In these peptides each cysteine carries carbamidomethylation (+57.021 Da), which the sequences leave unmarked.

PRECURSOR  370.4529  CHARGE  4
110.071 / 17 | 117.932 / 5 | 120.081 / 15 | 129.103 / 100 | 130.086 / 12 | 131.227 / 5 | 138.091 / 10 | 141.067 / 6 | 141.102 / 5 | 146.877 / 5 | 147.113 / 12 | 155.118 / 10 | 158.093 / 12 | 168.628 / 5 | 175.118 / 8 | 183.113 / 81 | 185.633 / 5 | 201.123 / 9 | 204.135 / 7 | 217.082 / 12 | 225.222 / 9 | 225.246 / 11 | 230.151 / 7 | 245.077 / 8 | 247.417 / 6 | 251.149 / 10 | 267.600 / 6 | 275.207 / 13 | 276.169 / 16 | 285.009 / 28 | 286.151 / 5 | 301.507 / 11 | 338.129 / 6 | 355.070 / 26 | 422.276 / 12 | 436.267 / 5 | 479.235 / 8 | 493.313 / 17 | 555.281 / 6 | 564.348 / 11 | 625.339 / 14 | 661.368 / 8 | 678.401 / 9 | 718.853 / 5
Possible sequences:
- EVTKDEVNAAFKK (secure, 99%)
PTMs: none
Formula: C65H107N17O22
Precursor error: +3.3 ppm
Taxon: Streptomyces peucetius
Residues the ladder does not order: E1-N8
Ion assignments:
120.08: F immonium
129.10: y1-H2O
130.09: y1-NH3
147.11: y1
201.12: a2
275.21: y2
422.28: y3
493.31: y4
555.28: b5-H2O
564.35: y5
661.37: y6-NH3

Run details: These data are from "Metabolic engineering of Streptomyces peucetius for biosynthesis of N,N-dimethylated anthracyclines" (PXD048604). The biological material was derived from Streptomyces peucetius subsp. caesius. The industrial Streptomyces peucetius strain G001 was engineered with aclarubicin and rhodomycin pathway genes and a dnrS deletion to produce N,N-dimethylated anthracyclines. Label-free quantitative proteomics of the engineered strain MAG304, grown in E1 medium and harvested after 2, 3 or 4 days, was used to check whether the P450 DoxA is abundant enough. The proteins were cleaved with trypsin. How were the spectra acquired? On Q Exactive HF, using HCD.